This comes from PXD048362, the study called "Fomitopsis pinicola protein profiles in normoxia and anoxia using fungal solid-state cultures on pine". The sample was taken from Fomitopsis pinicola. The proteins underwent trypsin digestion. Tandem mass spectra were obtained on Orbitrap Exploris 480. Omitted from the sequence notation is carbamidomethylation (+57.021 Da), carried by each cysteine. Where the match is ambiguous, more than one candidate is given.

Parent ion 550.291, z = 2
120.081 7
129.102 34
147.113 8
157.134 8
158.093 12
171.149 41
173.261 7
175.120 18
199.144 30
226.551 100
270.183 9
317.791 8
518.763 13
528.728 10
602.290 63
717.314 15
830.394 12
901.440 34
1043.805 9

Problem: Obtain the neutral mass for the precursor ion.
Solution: With 1.00728 as the proton mass, (m/z − 1.00728) × 2 = 1098.567 Da.

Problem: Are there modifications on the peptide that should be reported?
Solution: None to report.

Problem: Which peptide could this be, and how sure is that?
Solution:
#1 VVAIDPNESR	0.99

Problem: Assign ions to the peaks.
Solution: {"y1": 175.12, "y5": 602.29, "y6": 717.31, "y7": 830.39, "y8": 901.44, "b2": 199.14, "b3": 270.18, "y1-NH3": 158.09, "a2": 171.15}

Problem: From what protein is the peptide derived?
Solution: Alcohol dehydrogenase (DAEQUDRAFT_678176, A0A165LNA2, Daedalea quercina), residues 250 to 259 (not unique: other genes encoding it, 1).

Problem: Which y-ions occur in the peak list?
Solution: y1, y5, y6, y7 and y8.

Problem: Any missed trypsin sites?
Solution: Zero missed sites.